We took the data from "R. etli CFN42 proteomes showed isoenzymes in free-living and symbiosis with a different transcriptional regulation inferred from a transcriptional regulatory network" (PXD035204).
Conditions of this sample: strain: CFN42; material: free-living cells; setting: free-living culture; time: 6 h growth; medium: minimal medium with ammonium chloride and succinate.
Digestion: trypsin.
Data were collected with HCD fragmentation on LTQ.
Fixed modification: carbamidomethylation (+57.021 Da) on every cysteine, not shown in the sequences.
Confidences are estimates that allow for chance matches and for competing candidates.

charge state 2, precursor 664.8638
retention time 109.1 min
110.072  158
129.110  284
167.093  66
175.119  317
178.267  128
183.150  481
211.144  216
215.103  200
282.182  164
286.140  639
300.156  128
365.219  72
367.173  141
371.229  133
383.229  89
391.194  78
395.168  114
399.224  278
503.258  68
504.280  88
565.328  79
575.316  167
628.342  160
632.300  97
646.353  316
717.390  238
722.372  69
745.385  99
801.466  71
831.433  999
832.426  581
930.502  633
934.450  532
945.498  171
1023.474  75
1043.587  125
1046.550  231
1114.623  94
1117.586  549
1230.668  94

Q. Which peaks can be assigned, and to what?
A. {"175.119": "y1 +R", "391.194": "y3 +TD", "504.280": "y4 +I", "575.316": "y5 +A", "646.353": "y6 +A", "717.390": "y7 +A", "831.433": "y8 +N", "930.502": "y9 +V", "1043.587": "y10 +L", "1114.623": "y11 +A", "215.103": "b2 +VD", "286.140": "b3 +A", "399.224": "b4 +L", "628.342": "y6-18", "371.229": "a4", "300.156": "int DAL"}

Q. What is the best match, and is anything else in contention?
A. VDALVNAAAITDR
ID confidence: 99%

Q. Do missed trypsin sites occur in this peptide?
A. No.

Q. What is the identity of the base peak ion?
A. The ion y8 gives the peak at m/z 831.433; it corresponds to the last 8 residues (NAAAITDR), charge 1+.

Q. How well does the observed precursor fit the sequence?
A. Using the theoretical m/z of 664.8621, one obtains an error of +2.6 ppm.

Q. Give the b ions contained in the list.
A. b2, b3 and b4.